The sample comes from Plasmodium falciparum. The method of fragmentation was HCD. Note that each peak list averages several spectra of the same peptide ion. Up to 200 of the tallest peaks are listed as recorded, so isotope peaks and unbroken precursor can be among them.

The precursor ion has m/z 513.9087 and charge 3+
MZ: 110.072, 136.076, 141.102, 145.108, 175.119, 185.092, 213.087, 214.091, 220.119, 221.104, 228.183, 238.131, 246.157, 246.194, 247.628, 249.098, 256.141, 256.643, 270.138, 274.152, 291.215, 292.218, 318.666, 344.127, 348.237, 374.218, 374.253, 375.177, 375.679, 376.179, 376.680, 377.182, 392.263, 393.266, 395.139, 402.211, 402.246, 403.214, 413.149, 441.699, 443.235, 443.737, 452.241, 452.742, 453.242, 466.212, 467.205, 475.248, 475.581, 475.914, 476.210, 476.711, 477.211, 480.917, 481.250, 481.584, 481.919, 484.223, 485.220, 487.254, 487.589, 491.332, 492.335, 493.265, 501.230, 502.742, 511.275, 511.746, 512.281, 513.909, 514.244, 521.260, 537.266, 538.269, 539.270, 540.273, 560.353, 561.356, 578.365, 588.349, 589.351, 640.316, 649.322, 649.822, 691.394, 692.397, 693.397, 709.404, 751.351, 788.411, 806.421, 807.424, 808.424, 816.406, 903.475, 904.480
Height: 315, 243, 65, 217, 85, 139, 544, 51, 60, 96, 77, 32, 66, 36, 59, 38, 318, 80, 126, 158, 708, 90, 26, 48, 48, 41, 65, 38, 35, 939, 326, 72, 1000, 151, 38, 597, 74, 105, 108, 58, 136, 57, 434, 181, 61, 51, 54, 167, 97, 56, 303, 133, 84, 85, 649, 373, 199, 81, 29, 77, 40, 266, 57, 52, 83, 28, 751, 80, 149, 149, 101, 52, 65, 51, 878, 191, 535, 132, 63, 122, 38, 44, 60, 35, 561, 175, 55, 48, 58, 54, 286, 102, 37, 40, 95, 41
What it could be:
1. [iTRAQ4plex]-EQHPDMS[Phospho]VTK[iTRAQ4plex] | almost certain
Mods: an iTRAQ 4-plex tag on the N-terminus, phosphorylation on S7 and an iTRAQ 4-plex tag on K10
Elemental formula: C56[13C]6H103N16[15N]2O23PS
Intensity explained: 80%
Order not shown by the fragments: none
Fragment ions:
110.072: immonium H
145.108: cleaved tag
185.092: int. PD-CO
213.087: int. PD
214.091: int. PD isotope
246.157: a1
270.138: b3 2+
274.152: b1
291.215: y1
292.218: y1 isotope
318.666: b4 2+
344.127: int. PDM
374.218: a2
374.253: y2-H2O
376.179: b5 2+
376.680: b5 2+ isotope
377.182: b5 2+ 2nd isotope
392.263: y2
393.266: y2 isotope
402.211: b2
403.214: b2 isotope
441.699: b6 2+
452.241: y7-H3PO4 2+
452.742: y7-H3PO4 2+ isotope
453.242: y7-H3PO4 2+ 2nd isotope
476.210: b7-H3PO4 2+
476.711: b7-H3PO4 2+ isotope
477.211: b7-H3PO4 2+ 2nd isotope
481.250: precursor-H3PO4 3+
481.584: precursor-H3PO4 3+ isotope
481.919: precursor-H3PO4 3+ 2nd isotope
491.332: y3
492.335: y3 isotope
501.230: y7 2+
511.275: a3
512.281: a3 isotope
513.909: precursor 3+
514.244: precursor 3+ isotope
521.260: b3-H2O
539.270: b3
540.273: b3 isotope
560.353: y4-H3PO4
561.356: y4-H3PO4 isotope
640.316: y4-H2O
691.394: y5-H3PO4
692.397: y5-H3PO4 isotope
693.397: y5-H3PO4 2nd isotope
751.351: b5
806.421: y6-H3PO4
807.424: y6-H3PO4 isotope
808.424: y6-H3PO4 2nd isotope
903.475: y7-H3PO4
904.480: y7-H3PO4 isotope